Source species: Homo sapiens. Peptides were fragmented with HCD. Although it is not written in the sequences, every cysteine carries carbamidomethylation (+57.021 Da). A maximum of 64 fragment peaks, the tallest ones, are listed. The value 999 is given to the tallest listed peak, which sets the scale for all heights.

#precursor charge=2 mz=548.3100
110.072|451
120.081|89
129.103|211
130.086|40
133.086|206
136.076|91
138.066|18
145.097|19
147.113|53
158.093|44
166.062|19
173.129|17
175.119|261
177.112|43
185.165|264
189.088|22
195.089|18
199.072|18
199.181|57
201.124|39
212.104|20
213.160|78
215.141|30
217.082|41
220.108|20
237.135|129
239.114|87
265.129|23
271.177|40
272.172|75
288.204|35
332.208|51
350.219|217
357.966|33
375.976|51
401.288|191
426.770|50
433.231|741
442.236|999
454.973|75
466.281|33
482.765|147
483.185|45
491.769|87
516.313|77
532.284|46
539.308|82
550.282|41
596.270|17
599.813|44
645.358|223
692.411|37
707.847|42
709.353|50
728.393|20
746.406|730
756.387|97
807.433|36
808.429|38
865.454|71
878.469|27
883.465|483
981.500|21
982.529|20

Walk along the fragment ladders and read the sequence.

Precursor (2+) at m/z 548.3100: neutral mass 1094.605 Da.

y ladder, starting at 19.018 for water plus a proton, read from the C-terminus:
y1 175.119: +156.101 = R
y2 288.204: +113.085 = L/I
y3 401.288: +113.084 = L/I
y4 516.313: +115.025 = D
y5 645.358: +129.045 = E
y6 746.406: +101.048 = T
y7 883.465: +137.059 = H
y8 982.529: +99.064 = V
Remaining mass between the last y ion and MH+: 113.08 = L/I

In the b series, reading runs from the N-terminus and begins at a proton (1.007):
b2 213.160: +212.153 = a gap consistent with L/I + V
b3 350.219: +137.059 = H
b 808.429: +458.210 = a gap (residues unknown)
Whole peptide (MH+, less water) minus the last b ion: 269.17 = a gap consistent with L/I + R

The peptide IVHTEDIIR is the match, with a theoretical mass of 1094.608 Da. Caveat: nothing in these steps tells L from I.

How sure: 90%
Peak labels: 175.12 (y1+) | 288.20 (y2+) | 401.29 (y3+) | 516.31 (y4+) | 645.36 (y5+) | 746.41 (y6+) | 883.47 (y7+) | 442.24 (y7++) | 982.53 (y8+) | 491.77 (y8++) | 213.16 (b2+) | 350.22 (b3+) | 808.43 (b7+) | 158.09 (y1-NH3+) | 271.18 (y2-NH3+) | 728.39 (y6-H2O+) | 865.45 (y7-H2O+) | 433.23 (y7-H2O++) | 482.77 (y8-H2O++) | 332.21 (b3-H2O+) | 185.17 (a2+) | 539.31 (p-H2O++) | 237.14 (int(VH)) | 239.11 (int(HT)) | 483.19 (int(HTED)) | 110.07 (imm. H)